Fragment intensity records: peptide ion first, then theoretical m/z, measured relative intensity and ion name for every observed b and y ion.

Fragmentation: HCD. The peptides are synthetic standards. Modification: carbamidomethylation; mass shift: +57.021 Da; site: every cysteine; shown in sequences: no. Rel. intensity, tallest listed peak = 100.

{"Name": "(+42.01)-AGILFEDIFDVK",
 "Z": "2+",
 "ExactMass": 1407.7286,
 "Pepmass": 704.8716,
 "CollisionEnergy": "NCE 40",
 "peakList": [[147.113, 25, "y1+"], [171.076, 13, "b2+"], [246.181, 45, "y2+"], [284.160, 100, "b3+"], [361.208, 25, "y3+"], [397.245, 19, "b4+"], [508.277, 28, "y4+"], [544.313, 1, "b5+"], [621.361, 12, "y5+"], [736.388, 8, "y6+"], [865.430, 9, "y7+"], [1012.499, 11, "y8+"], [1125.583, 8, "y9+"]]}

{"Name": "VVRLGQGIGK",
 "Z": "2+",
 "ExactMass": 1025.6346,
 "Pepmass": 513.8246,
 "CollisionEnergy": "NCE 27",
 "peakList": [[147.113, 36, "y1+"], [199.144, 6, "b2+"], [204.134, 100, "y2+"], [317.218, 10, "y3+"], [355.245, 14, "b3+"], [355.719, 12, "b7++"], [374.240, 15, "y4+"], [414.756, 17, "y8++"], [464.290, 10, "y9++"], [468.329, 5, "b4+"], [502.298, 4, "y5+"], [525.351, 7, "b5+"], [559.320, 5, "y6+"], [653.409, 14, "b6+"], [672.404, 15, "y7+"], [710.431, 43, "b7+"], [823.515, 100, "b8+"], [828.505, 34, "y8+"], [880.536, 42, "b9+"], [927.573, 3, "y9+"]]}

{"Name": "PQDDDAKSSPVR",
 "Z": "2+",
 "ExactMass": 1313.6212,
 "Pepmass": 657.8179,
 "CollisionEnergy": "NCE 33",
 "peakList": [[175.119, 17, "y1+"], [226.119, 39, "b2+"], [341.146, 15, "b3+"], [371.240, 16, "y3+"], [456.173, 15, "b4+"], [458.272, 15, "y4+"], [487.749, 5, "y9++"], [545.304, 40, "y5+"], [571.199, 23, "b5+"], [609.291, 53, "y11++"], [673.399, 25, "y6+"], [744.436, 52, "y7+"], [770.332, 11, "b7+"], [859.463, 30, "y8+"], [944.396, 5, "b9+"], [974.490, 30, "y9+"], [1089.517, 100, "y10+"], [1217.576, 21, "y11+"]]}

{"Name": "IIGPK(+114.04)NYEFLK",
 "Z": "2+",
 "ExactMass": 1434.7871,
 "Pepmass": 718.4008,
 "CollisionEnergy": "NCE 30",
 "peakList": [[147.113, 12, "y1+"], [227.175, 11, "b2+"], [260.197, 7, "y2+"], [284.197, 3, "b3+"], [407.265, 7, "y3+"], [528.280, 2, "y7++"], [536.308, 4, "y4+"], [576.806, 50, "y8++"], [605.317, 100, "y9++"], [661.859, 25, "y10++"], [699.371, 4, "y5+"], [813.414, 13, "y6+"], [1029.536, 1, "b8+"], [1055.552, 6, "y7+"], [1152.605, 7, "y8+"], [1176.605, 2, "b9+"], [1209.626, 45, "y9+"], [1322.710, 1, "y10+"]]}

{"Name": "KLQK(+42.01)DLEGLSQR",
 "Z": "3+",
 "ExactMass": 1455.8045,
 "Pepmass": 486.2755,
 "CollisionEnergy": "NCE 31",
 "peakList": [[175.119, 10, "y1+"], [195.608, 2, "y3++"], [242.186, 4, "b2+"], [252.150, 2, "y4++"], [270.679, 4, "b4++"], [303.178, 8, "y2+"], [328.192, 12, "b5++"], [370.245, 11, "b3+"], [390.210, 62, "y3+"], [503.294, 14, "y4+"], [540.350, 7, "b4+"], [560.315, 100, "y5+"], [655.377, 66, "b5+"], [689.358, 33, "y6+"], [768.461, 19, "b6+"], [802.442, 3, "y7+"], [897.504, 3, "b7+"], [954.525, 7, "b8+"]]}

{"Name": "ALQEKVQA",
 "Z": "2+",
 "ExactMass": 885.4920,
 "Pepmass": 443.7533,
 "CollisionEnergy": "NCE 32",
 "peakList": [[185.128, 98, "b2+"], [218.114, 30, "y2+"], [313.187, 18, "b3+"], [317.182, 21, "y3+"], [351.693, 12, "y6++"], [408.235, 9, "y7++"], [442.230, 15, "b4+"], [445.277, 57, "y4+"], [570.325, 4, "b5+"], [574.320, 91, "y5+"], [669.393, 22, "b6+"], [702.378, 100, "y6+"]]}

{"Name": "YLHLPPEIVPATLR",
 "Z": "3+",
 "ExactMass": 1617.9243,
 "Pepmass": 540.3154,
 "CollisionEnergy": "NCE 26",
 "peakList": [[175.119, 2, "y1+"], [279.174, 63, "y5++"], [328.708, 6, "y6++"], [361.205, 2, "b6++"], [389.251, 3, "y3+"], [414.214, 3, "b3+"], [425.727, 9, "b7++"], [460.288, 5, "y4+"], [482.269, 17, "b8++"], [527.298, 9, "b4+"], [531.803, 3, "b9++"], [557.341, 100, "y5+"], [624.350, 1, "b5+"], [656.409, 5, "y6+"], [769.493, 1, "y7+"], [850.446, 15, "b7+"], [963.530, 21, "b8+"], [1062.598, 6, "b9+"]]}

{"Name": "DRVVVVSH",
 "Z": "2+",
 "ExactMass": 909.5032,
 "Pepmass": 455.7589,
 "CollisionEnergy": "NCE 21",
 "peakList": [[156.077, 98, "y1+"], [243.109, 58, "y2+"], [272.135, 4, "b2+"], [342.177, 14, "y3+"], [378.224, 3, "b7++"], [398.245, 79, "y7++"], [441.246, 8, "y4+"], [470.272, 7, "b4+"], [540.314, 5, "y5+"], [569.341, 18, "b5+"], [639.382, 4, "y6+"], [668.409, 65, "b6+"], [755.441, 100, "b7+"]]}

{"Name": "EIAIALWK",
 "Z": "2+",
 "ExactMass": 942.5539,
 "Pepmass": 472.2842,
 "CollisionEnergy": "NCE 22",
 "peakList": [[147.113, 4, "y1+"], [243.134, 11, "b2+"], [314.171, 3, "b3+"], [315.702, 6, "y5++"], [333.192, 15, "y2+"], [351.221, 12, "y6++"], [407.763, 1, "y7++"], [446.276, 15, "y3+"], [517.313, 100, "y4+"], [630.397, 17, "y5+"], [701.434, 45, "y6+"]]}

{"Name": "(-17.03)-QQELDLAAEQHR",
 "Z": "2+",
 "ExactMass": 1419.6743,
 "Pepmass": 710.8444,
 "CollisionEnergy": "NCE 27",
 "peakList": [[175.119, 3, "y1+"], [240.098, 4, "b2+"], [312.178, 2, "y2+"], [369.140, 11, "b3+"], [412.722, 2, "y7++"], [440.236, 3, "y3+"], [470.236, 2, "y8++"], [482.225, 4, "b4+"], [526.778, 2, "y9++"], [569.279, 4, "y4+"], [591.299, 1, "y10++"], [597.251, 10, "b5+"], [640.316, 10, "y5+"], [711.353, 100, "y6+"], [781.373, 2, "b7+"], [824.437, 6, "y7+"], [939.464, 7, "y8+"], [1052.548, 1, "y9+"]]}

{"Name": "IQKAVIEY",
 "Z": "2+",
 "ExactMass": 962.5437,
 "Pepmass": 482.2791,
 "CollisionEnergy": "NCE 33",
 "peakList": [[182.081, 100, "y1+"], [242.150, 23, "b2+"], [311.124, 6, "y2+"], [370.245, 6, "b3+"], [391.742, 1, "b7++"], [424.208, 3, "y3+"], [441.282, 18, "b4+"], [540.350, 32, "b5+"], [653.434, 12, "b6+"], [722.408, 17, "y6+"], [782.477, 5, "b7+"], [850.467, 6, "y7+"]]}

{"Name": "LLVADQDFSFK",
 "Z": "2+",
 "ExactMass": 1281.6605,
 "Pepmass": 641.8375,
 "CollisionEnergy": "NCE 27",
 "peakList": [[147.113, 3, "y1+"], [227.175, 99, "b2+"], [294.181, 3, "y2+"], [326.244, 19, "b3+"], [381.213, 9, "y3+"], [397.281, 3, "b4+"], [443.701, 1, "y7++"], [479.219, 2, "y8++"], [512.308, 2, "b5+"], [528.282, 8, "y4+"], [528.753, 19, "y9++"], [585.295, 4, "y10++"], [643.309, 7, "y5+"], [771.367, 13, "y6+"], [886.394, 41, "y7+"], [957.431, 94, "y8+"], [1056.500, 100, "y9+"], [1169.584, 7, "y10+"]]}